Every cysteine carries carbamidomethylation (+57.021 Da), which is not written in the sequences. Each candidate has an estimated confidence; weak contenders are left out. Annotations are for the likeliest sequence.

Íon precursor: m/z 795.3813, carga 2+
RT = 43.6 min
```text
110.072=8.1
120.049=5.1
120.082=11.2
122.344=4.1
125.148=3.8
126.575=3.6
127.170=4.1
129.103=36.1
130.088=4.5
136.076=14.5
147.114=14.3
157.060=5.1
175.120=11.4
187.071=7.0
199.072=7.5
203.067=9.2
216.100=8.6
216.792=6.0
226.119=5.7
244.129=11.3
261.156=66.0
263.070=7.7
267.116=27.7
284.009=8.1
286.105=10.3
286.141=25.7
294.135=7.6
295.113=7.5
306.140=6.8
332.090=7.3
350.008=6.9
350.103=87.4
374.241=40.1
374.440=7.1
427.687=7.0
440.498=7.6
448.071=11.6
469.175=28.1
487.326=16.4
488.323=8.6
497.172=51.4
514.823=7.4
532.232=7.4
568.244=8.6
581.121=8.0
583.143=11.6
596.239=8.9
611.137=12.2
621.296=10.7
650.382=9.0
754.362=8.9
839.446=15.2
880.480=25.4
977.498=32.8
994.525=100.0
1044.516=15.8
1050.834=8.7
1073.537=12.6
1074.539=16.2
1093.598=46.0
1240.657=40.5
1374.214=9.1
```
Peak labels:
- 147.114: y1 +K
- 261.156: y2 +N
- 374.241: y3 +I
- 487.326: y4 +L
- 650.382: y5 +Y
- 880.480: y7 +TE
- 994.525: y8 +N
- 1093.598: y9 +V
- 1240.657: y10 +F
- 203.067: b2 +SD
- 350.103: b3 +M[Oxidation]
- 497.172: b4 +F
- 596.239: b5 +V
- 129.103: y1-H2O
- 130.088: y1-NH3
- 244.129: y2-NH3
- 977.498: y8-NH3
- 286.105: b3-CH4SO
- 332.090: b3-H2O
- 469.175: a4
- 568.244: a5
- 216.100: int NT
- 263.070: int DM[Oxidation]
- 267.116: int M[Oxidation]F-CO
- 295.113: int M[Oxidation]F
- 120.082: F immonium
- 136.076: Y immonium
Peptide: SDM[Oxidation]FVNTEYLINK
Confidence: 99%
Close rivals: none close
Precursor error: +2.3 ppm; Explained intensity: 70%; Protein: Beta-1,3-galactosyltransferase 2 (B3GALT2, O43825); Protein positions: 253-265; Observed mass: 1588.748 Da

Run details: Sample organism: Homo sapiens. Precursors were fragmented using HCD.